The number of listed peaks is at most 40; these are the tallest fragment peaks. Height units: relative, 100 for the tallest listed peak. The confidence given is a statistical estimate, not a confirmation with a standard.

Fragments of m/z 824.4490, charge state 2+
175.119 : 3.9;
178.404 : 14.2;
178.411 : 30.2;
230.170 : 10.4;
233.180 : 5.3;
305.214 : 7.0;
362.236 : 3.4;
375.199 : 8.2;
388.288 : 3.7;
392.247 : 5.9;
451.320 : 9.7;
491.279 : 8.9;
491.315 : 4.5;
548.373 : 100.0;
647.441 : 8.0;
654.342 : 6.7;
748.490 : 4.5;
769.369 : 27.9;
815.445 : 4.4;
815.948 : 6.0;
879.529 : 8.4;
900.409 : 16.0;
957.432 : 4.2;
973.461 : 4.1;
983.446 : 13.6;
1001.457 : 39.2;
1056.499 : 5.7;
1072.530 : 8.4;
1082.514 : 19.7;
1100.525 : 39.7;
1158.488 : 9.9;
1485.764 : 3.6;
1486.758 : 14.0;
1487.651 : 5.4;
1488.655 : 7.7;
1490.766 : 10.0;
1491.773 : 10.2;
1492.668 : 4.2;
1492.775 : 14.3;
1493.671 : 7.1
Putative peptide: (tmtpro)-GEYDMTVPK(tmtpro) (confident, 99%)
Error: -0.0 ppm | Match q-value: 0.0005 | Protein: Neuroblast differentiation-associated protein AHNAK (AHNAK, Q09666) | Position in protein: 962-970 | Taxon: Homo sapiens | Precursor neutral mass: 1646.883 Da | Residues whose order the peaks leave open: none
Labelled peaks: y2 = 548.373 | b7 = 1100.525 | b6 = 1001.457 | b4 = 769.369 | b7-H2O = 1082.514 | b5 = 900.409 | b6-H2O = 983.446 | y1 = 451.320 | b2 = 491.279 | a7 = 1072.530 | y5 = 879.529 | y3 = 647.441 | cleaved tag = 305.214 | b3 = 654.342 | p-H2O(2+) M+1 = 815.948 | y4 = 748.490 | p-H2O(2+) = 815.445 | a6 = 973.461 | b1 = 362.236

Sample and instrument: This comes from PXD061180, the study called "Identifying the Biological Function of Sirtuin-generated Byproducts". Organism: Homo sapiens. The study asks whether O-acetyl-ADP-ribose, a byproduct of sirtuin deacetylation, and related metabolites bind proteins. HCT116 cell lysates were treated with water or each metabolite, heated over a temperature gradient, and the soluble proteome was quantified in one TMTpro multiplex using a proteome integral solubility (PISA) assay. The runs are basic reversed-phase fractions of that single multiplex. Sample conditions: strain: HCT116; material: cell lysate; extract: soluble fraction after 48-58 °C heat gradient; multiplexed treatments: water control, O-acetyl-ADP-ribose, ADP-ribose, nicotinamide, NAD, AMP (1 mM each). Proteins were subjected to digestion with trypsin. Recorded with HCD fragmentation (instrument: Orbitrap Fusion Lumos).